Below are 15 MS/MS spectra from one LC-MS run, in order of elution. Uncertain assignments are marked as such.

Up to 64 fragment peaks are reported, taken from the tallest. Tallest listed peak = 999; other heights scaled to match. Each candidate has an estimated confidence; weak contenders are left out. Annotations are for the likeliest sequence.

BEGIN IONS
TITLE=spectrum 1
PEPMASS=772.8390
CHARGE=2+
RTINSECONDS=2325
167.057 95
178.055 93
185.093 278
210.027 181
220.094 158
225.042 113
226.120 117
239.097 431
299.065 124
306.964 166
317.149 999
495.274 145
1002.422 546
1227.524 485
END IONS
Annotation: 220.094 [y2 +SN], 317.149 [y3 +P], 1002.422 [b10], 1227.524 [b12 +PQ], 185.093 [internal-PS], 226.120 [internal-PQ]
Candidates:
  KGSEPEGGMEPQPSN as its M+1 isotope	60%
  something unlisted	40%

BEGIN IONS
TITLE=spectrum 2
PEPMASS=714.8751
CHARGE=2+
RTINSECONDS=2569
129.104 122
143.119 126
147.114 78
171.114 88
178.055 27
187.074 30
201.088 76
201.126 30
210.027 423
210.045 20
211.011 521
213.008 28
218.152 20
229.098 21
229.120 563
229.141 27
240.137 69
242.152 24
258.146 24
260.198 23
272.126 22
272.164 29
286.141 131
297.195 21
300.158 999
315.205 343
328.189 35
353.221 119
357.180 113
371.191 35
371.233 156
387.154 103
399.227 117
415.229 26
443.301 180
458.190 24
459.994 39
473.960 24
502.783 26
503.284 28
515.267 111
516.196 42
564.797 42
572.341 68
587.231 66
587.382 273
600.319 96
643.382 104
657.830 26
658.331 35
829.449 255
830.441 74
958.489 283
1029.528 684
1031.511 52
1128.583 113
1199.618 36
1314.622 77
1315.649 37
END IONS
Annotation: 147.114 [y1 +K], 218.152 [y2 +A], 315.205 [y3 +P], 443.301 [y4 +K], 572.341 [y5 +E], 643.382 [y6 +A], 829.449 [y8 +DA], 415.229 [y8++], 958.489 [y9 +E], 1029.528 [y10 +A], 515.267 [y10++], 1128.583 [y11 +V], 564.797 [y11++], 1199.618 [y12 +A], 600.319 [y12++], 657.830 [y13++ +D], 229.120 [b2 +ID], 300.158 [b3 +A], 399.227 [b4 +V], 129.104 [y1-H2O], 297.195 [y3-H2O], 201.126 [a2], 272.164 [a3], 371.233 [a4], 143.119 [internal-AV-CO], 171.114 [internal-AV], 187.074 [internal-DA], 201.088 [internal-AE], 240.137 [internal-EK-H2O], 242.152 [internal-AVA], 258.146 [internal-EK], 272.126 [internal-AAE], 286.141 [internal-DAV], 357.180 [internal-DAVA], 387.154 [internal-AEDA], 658.331 [y13++ isotope]
Candidates:
  IDAVAEDAAEKPAK as its M+1 isotope	99%

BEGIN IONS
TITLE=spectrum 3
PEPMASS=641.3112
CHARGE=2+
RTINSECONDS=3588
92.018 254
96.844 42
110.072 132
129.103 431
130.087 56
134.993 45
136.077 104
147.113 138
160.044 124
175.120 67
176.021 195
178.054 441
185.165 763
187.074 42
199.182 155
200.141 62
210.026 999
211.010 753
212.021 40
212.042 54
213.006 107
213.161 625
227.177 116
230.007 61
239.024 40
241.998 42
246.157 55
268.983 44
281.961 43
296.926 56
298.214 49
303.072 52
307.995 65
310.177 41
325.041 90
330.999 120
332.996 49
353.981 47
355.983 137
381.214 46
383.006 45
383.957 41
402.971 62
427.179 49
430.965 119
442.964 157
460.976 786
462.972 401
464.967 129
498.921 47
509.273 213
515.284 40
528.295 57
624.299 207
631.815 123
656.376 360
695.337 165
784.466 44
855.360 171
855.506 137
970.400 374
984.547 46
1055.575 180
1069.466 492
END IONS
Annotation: 147.113 [y1 +K], 310.177 [y2 +Y], 381.214 [y3 +A], 509.273 [y5 +GA], 624.299 [y6 +N[Deamidated]], 695.337 [y7 +A], 855.360 [y8 +C[Carbamidomethyl]], 970.400 [y9 +D], 1069.466 [y10 +V], 213.161 [b2 +IV], 129.103 [y1-H2O], 130.087 [y1-NH3], 185.165 [a2], 136.077 [Y immonium]
Candidates:
  IVVDC[Carbamidomethyl]AN[Deamidated]GAAYK	99%

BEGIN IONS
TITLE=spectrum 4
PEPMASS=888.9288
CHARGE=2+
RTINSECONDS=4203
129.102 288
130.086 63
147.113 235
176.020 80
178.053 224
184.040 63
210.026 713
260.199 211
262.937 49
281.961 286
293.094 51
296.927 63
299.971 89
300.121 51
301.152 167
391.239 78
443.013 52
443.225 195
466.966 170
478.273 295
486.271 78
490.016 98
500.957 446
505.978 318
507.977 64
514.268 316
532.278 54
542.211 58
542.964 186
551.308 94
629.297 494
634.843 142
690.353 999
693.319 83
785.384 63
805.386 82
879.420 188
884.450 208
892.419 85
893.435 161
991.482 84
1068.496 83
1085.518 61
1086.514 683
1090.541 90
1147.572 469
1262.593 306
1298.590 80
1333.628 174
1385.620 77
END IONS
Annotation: 147.113 [y1 +K], 260.199 [y2 +I], 391.239 [y3 +M], 478.273 [y4 +S], 690.353 [y6 +PD], 805.386 [y7 +D], 892.419 [y8 +S], 991.482 [y9 +V], 1090.541 [y10 +V], 1147.572 [y11 +G], 1262.593 [y12 +N[Deamidated]], 1333.628 [y13 +A], 301.152 [b3 +KGD], 443.225 [b5 +AA], 514.268 [b6 +A], 629.297 [b7 +N[Deamidated]], 785.384 [b9 +GV], 884.450 [b10 +V], 1086.514 [b12 +SD], 1298.590 [b14 +PD], 1385.620 [b15 +S], 693.319 [b15++], 129.102 [y1-H2O], 130.086 [y1-NH3], 1068.496 [b12-H2O], 486.271 [a6], 879.420 [precursor-H2O++], 300.121 [internal-SDP]
Candidates:
  KGDAAAN[Deamidated]GVVSDPDSMIK as its M+1 isotope	90%

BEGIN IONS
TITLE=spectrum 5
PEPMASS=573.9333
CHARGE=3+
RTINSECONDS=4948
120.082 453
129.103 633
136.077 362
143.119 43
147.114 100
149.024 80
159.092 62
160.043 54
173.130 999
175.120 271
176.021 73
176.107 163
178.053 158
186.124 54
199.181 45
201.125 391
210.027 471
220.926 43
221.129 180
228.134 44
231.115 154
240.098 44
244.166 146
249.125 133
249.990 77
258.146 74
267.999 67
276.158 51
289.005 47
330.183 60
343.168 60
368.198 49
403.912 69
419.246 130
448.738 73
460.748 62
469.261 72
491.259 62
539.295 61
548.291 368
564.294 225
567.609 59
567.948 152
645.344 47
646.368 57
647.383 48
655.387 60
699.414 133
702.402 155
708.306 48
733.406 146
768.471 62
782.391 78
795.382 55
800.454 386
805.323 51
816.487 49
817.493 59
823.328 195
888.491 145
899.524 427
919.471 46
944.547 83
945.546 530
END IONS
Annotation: 175.120 [y1 +R], 419.246 [y3 +ML], 548.291 [y4 +E], 733.406 [y6 +GK], 448.738 [y7++ +Y], 795.382 [y13++], 708.306 [b6], 823.328 [b7 +D], 330.183 [y5-NH3++], 805.323 [b7-H2O], 136.077 [Y immonium]
Candidates:
  ESGRYDDYGKEMLR as its M+1 isotope	99%

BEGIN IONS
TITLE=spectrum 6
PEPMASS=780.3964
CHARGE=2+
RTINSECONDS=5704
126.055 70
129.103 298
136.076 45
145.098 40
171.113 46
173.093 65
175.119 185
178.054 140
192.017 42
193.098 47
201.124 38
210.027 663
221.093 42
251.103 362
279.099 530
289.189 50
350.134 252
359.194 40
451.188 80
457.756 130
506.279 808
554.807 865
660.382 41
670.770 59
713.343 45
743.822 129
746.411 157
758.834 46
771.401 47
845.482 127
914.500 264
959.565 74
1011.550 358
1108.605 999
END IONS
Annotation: 175.119 [y1 +R], 914.500 [y8], 457.756 [y8++], 1011.550 [y9 +P], 506.279 [y9++], 1108.605 [y10 +P], 554.807 [y10++], 279.099 [b2 +DY], 350.134 [b3 +A], 451.188 [b4 +T], 251.103 [a2], 145.098 [internal-AT-CO], 173.093 [internal-AT], 136.076 [Y immonium]
Candidates:
  DYATPPPEATLLDR as its M+1 isotope	90%

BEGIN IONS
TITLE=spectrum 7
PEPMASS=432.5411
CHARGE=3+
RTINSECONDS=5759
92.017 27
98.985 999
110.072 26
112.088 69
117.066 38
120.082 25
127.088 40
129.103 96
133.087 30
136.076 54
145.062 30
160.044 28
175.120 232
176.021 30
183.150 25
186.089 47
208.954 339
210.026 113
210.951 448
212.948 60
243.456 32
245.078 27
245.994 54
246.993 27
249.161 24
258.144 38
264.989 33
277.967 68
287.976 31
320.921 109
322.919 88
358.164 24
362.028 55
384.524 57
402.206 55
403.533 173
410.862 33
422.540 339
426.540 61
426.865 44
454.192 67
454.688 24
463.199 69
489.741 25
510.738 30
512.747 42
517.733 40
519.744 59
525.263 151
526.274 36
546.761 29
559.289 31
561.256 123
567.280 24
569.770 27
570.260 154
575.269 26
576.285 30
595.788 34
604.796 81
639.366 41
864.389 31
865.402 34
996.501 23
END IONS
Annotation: 175.120 [y1 +R], 463.199 [y8++], 519.744 [y9++ +I], 576.285 [y10++ +L], 384.524 [y10+++], 604.796 [y11++ +G], 403.533 [y11+++], 145.062 [b2 +SG], 258.144 [b3 +L], 454.192 [y8-H2O++], 454.688 [y8-NH3++], 510.738 [y9-H2O++], 567.280 [y10-H2O++], 595.788 [y11-H2O++], 117.066 [a2], 426.540 [precursor-H2O+++], 426.865 [precursor-NH3+++], 112.088 [R-NH3 immonium]
Candidates:
  SGLIPIIC[Carbamidomethyl]GGDR with a calcium ion in place of two protons (+37.947 Da) (unlocalised)	30%
  something unlisted	70%

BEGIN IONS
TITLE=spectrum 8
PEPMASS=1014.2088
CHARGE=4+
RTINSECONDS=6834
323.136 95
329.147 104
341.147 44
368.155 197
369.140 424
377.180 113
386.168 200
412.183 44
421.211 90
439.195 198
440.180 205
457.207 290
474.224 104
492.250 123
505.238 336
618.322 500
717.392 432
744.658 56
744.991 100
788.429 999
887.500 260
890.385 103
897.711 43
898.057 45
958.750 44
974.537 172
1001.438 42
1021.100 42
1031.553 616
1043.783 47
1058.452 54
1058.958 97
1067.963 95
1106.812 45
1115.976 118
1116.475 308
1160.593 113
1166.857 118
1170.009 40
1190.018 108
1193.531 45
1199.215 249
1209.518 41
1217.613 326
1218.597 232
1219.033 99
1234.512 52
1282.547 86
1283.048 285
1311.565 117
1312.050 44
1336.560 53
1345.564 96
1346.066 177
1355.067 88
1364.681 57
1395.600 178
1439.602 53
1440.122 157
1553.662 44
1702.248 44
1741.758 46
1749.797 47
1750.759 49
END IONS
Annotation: 377.180 [y3 +DSR], 505.238 [y4 +Q], 618.322 [y5 +L], 717.392 [y6 +V], 788.429 [y7 +A], 887.500 [y8 +V], 974.537 [y9 +S], 1031.553 [y10 +G], 1160.593 [y11 +E], 1217.613 [y12 +G], 1364.681 [y13 +F], 386.168 [b4], 457.207 [b5 +A], 368.155 [b4-H2O], 369.140 [b4-NH3], 439.195 [b5-H2O], 440.180 [b5-NH3], 329.147 [internal-AADA], 421.211 [internal-PPPE], 492.250 [internal-PPPEA]
Candidates:
  QAADAPPPEAPEMFGHHIDGTTGEDDFGEGSVAVLQDSR as its M+3 isotope	90%

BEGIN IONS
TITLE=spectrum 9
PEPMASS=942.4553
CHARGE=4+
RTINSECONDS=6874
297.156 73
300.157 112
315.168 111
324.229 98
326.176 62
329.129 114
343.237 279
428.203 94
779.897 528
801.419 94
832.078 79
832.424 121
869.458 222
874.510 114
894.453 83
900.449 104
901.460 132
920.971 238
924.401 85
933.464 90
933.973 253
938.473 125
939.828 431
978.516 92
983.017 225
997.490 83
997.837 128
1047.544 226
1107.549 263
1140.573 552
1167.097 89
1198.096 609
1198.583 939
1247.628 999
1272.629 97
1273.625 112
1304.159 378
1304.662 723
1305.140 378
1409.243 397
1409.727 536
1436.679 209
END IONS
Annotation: 894.453 [y8], 869.458 [y15++], 983.017 [y18++ +GAV], 1047.544 [y19++ +E], 1140.573 [y21++ +GE], 1198.096 [y22++ +D], 1247.628 [y23++ +V], 832.078 [y23+++], 1304.159 [y24++ +I], 1409.243 [y26++ +PI], 939.828 [y26+++], 1107.549 [y31+++], 315.168 [b4], 1436.679 [b28++], 297.156 [b4-H2O], 428.203 [b5-H2O], 324.229 [internal-PII], 326.176 [internal-DPI], 1304.662 [y24++ isotope]
Candidates:
  GAVSMSEN[Deamidated]GDPIIVDGEEGAVHLRPQPDLEAAYAEK as its M+1 isotope	90%

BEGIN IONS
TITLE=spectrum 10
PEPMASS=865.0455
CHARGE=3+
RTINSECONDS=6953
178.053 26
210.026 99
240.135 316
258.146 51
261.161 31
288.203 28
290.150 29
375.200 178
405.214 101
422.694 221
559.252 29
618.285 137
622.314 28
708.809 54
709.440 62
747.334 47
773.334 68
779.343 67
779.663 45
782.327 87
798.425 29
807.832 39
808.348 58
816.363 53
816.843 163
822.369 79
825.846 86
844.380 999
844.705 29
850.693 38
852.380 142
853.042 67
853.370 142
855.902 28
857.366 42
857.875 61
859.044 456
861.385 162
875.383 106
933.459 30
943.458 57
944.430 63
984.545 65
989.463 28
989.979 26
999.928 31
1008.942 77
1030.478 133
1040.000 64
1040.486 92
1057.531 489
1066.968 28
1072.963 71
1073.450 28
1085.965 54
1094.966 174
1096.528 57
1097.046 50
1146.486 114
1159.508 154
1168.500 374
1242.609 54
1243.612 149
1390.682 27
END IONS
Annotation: 375.200 [y3 +AER], 618.285 [y6 +GAD], 747.334 [y7 +E], 844.380 [y8 +P], 422.694 [y8++], 943.458 [y9 +V], 1030.478 [y10 +S], 1008.942 [y18++], 1094.966 [y20++ +GD], 1168.500 [y21++ +F], 258.146 [b2 +EK], 405.214 [b3 +F], 782.327 [b13++], 825.846 [b14++ +S], 875.383 [b15++ +V], 999.928 [y18-H2O++], 1085.965 [y20-H2O++], 240.135 [b2-H2O], 559.252 [b5-H2O], 708.809 [b12-H2O++], 773.334 [b13-H2O++], 816.843 [b14-H2O++], 859.044 [precursor-H2O+++]
Candidates:
  EKFGDELETAYLESVPEGADAER with a calcium ion in place of two protons (+37.947 Da); the site is not settled	90%

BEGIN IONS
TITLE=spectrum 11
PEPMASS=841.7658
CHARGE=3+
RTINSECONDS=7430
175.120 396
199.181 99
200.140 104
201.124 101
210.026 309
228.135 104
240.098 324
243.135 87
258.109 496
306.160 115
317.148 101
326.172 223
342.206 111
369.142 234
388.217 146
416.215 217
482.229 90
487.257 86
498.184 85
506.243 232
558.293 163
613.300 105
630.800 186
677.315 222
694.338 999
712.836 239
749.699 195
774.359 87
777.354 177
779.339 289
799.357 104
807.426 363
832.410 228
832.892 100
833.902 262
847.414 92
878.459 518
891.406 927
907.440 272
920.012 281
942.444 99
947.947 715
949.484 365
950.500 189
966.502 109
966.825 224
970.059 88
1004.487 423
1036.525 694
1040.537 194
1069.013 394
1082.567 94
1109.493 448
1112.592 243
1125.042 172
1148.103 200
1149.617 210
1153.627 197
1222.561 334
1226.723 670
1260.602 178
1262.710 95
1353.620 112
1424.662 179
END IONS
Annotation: 175.120 [y1 +R], 694.338 [y5], 807.426 [y6 +L], 878.459 [y7 +A], 949.484 [y8 +A], 1036.525 [y9 +S], 1149.617 [y10 +L], 1262.710 [y11 +L], 317.148 [b3 +TTN], 416.215 [b4 +V], 487.257 [b5 +A], 558.293 [b6 +A], 1260.602 [b13], 677.315 [y5-NH3]
Candidates:
  TTNVAATAEMQAALLSAALPYMQR as its M+1 isotope	99%

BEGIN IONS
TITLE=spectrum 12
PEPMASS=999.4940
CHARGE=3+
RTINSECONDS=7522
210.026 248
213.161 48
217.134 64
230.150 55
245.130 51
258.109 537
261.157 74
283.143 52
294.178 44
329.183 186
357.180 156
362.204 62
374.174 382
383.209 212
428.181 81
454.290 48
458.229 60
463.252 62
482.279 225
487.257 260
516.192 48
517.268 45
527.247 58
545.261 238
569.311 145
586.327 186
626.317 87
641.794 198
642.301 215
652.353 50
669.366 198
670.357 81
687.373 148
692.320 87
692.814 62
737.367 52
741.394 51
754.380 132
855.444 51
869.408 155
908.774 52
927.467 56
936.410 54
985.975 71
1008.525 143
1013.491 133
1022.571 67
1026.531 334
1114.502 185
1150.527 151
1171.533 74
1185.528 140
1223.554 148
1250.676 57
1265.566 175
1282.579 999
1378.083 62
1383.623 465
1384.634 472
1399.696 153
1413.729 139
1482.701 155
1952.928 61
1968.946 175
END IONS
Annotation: 261.157 [y2 +KN], 362.204 [y3 +T], 463.252 [y4 +T], 626.317 [y5 +Y], 754.380 [y6 +Q], 869.408 [y7 +D], 1114.502 [y9 +NM], 1185.528 [y10 +A], 1282.579 [y11 +P], 641.794 [y11++], 1383.623 [y12 +T], 692.320 [y12++], 1482.701 [y13 +V], 1968.946 [y17], 258.109 [b3 +GEA], 357.180 [b4 +V], 458.229 [b5 +T], 545.261 [b6 +S], 927.467 [b9 +PVW], 1026.531 [b10 +V], 1399.696 [b13 +PFE], 1265.566 [y11-NH3], 527.247 [b6-H2O], 1008.525 [b10-H2O], 329.183 [a4], 517.268 [a6], 213.161 [internal-LV], 217.134 [internal-PF-CO], 230.150 [internal-TK], 245.130 [internal-PF], 283.143 [internal-PAN], 374.174 [internal-PFE], 383.209 [internal-PVW], 482.279 [internal-PVWV], 487.257 [internal-PFEL], 586.327 [internal-PFELV], 687.373 [internal-PFELVT], 642.301 [y11++ isotope], 1384.634 [y12 isotope]
Candidates:
  GEAVTSPVWVPFELVTPANMDQYTTKN as its M+2 isotope	99%

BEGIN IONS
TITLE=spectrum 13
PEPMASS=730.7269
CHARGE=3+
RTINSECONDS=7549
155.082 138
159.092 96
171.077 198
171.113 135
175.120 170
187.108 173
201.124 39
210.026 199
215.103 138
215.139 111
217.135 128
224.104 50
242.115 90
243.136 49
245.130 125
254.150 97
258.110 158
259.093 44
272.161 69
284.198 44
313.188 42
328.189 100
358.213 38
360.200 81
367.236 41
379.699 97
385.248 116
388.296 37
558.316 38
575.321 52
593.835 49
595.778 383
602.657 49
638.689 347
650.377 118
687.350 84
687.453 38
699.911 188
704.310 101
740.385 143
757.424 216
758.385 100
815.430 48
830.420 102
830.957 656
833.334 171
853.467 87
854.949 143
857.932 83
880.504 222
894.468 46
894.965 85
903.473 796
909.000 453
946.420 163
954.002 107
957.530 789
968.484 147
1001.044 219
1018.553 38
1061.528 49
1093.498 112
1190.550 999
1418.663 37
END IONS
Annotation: 175.120 [y1 +R], 575.321 [y5], 903.473 [y8 +GRD], 558.316 [y10++ +VL], 593.835 [y11++ +A], 650.377 [y12++ +L], 699.911 [y13++ +V], 757.424 [y14++ +D], 830.957 [y15++ +F], 880.504 [y16++ +V], 909.000 [y17++ +G], 957.530 [y18++ +P], 638.689 [y18+++], 1001.044 [y19++ +S], 171.077 [b2-H2O], 258.110 [b3-H2O], 155.082 [internal-PG], 171.113 [internal-AV], 187.108 [internal-DV-CO], 201.124 [internal-SL], 215.103 [internal-DV], 224.104 [internal-SPG-H2O], 242.115 [internal-SPG], 254.150 [internal-PGV], 272.161 [internal-SLA], 284.198 [internal-VLA], 328.189 [internal-DVL]
Candidates:
  STSPGVFDVLAVLGRDESLAR as its M+1 isotope	99%

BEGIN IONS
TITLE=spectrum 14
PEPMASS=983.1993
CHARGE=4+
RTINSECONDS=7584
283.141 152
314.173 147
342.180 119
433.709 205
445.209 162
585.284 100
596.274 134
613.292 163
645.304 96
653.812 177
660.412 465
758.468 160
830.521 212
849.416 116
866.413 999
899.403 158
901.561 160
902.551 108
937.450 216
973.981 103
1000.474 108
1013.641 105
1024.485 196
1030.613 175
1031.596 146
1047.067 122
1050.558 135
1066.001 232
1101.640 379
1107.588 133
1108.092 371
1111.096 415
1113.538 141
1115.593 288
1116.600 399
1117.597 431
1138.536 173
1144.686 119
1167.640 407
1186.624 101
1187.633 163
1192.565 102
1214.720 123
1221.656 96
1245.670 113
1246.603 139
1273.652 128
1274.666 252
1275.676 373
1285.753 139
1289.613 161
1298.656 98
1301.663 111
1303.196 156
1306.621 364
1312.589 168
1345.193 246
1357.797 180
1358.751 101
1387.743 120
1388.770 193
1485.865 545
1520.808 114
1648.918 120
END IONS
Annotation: 866.413 [y7], 433.709 [y7++], 937.450 [y8 +A], 1024.485 [y9 +S], 1138.536 [y10 +N], 1306.621 [y12 +PA], 653.812 [y12++], 899.403 [y16++], 1050.558 [b9], 1298.656 [b11 +FT], 1066.001 [b18++], 596.274 [y11-H2O++], 645.304 [y12-NH3++], 1113.538 [b19-H2O++], 283.141 [internal-PAN]
Candidates:
  VKKDTDSLYFTWDTDSIDISC[Carbamidomethyl]MPANSAPEC[Carbamidomethyl]YGLK as its M+2 isotope	60%
  something unlisted	40%

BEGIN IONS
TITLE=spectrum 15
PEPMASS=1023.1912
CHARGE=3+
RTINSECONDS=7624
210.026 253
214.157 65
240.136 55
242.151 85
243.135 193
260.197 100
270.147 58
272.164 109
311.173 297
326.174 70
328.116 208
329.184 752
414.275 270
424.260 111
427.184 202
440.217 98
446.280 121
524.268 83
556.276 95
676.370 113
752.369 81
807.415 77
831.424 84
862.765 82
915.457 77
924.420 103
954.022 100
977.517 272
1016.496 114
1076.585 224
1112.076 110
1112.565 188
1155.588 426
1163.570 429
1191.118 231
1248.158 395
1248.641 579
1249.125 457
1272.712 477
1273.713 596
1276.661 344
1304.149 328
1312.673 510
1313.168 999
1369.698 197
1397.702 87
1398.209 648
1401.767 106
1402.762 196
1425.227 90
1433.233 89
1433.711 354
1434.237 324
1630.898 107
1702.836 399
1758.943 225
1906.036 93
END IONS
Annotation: 260.197 [y2 +LK], 446.280 [y3 +W], 676.370 [y5 +TE], 807.415 [y6 +M], 977.517 [y8 +GL], 1076.585 [y9 +V], 1272.712 [y11 +PV], 1401.767 [y12 +E], 1630.898 [y14 +TK], 1758.943 [y16 +GA], 1906.036 [y17 +F], 1112.076 [y20++ +STE], 1155.588 [y21++ +S], 1191.118 [y22++ +A], 1248.158 [y23++ +N], 1312.673 [y24++ +E], 1397.702 [y26++ +GI], 1433.233 [y27++ +A], 272.164 [b3 +SLA], 329.184 [b4 +G], 1304.149 [y24-NH3++], 311.173 [b4-H2O], 424.260 [b5-H2O], 242.151 [internal-LAG], 326.174 [internal-EPV], 1273.713 [y11 isotope], 1313.168 [y24++ isotope], 1398.209 [y26++ isotope], 1402.762 [y12 isotope]
Candidates:
  SLAGIENASSTEFGATKEPVVGLMTEWLK as its M+2 isotope	55%
  SLAGIEN[Deamidated]ASSTEFGATKEPVVGLMTEWLK as its M+1 isotope	45%
Deamidation and a 13C precursor both add about 1 Da.

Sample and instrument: Cleavage enzyme: trypsin. Measurements were performed with Q Exactive as the instrument.